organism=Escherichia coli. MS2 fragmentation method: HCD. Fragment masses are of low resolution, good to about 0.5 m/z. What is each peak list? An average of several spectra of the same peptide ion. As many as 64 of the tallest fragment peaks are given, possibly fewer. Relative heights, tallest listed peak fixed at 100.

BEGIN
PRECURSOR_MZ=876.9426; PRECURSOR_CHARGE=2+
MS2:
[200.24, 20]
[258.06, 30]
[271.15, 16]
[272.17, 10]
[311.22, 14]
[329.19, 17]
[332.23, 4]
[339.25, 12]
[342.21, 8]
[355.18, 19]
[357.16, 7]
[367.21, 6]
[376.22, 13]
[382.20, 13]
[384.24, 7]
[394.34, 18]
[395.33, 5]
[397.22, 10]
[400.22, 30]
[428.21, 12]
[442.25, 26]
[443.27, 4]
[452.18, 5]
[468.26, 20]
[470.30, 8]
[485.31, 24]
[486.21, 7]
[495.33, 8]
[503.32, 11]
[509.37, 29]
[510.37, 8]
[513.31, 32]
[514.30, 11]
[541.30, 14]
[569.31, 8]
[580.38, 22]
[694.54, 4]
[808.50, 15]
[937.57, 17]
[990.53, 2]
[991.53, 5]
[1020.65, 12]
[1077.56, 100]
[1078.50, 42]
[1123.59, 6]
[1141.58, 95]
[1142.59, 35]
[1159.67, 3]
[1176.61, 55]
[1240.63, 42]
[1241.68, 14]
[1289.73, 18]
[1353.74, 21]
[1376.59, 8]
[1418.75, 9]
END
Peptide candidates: {"AAGAELVGM(+15.99)EDL(+6.02)ADQIK": "99%"}
Mods: oxidation on M9 and a heavy SILAC label on L12
Theoretical neutral mass: 1751.8707 Da
Backbone bonds with an ion: 8 of 16
What each peak is: 1141.58: y10; 1240.63: y11; 1142.59: y10 isotope; 513.31: b6; 400.22: b5; 485.31: a6 or y4-H2O; 1353.74: y12; 200.24: b3; 937.57: y8; 271.15: b4; 808.50: y7; 1241.68: y11 isotope; 382.20: b5-H2O; 514.30: b6 isotope; 503.32: y4; 495.33: b6-H2O; 1123.59: y10-H2O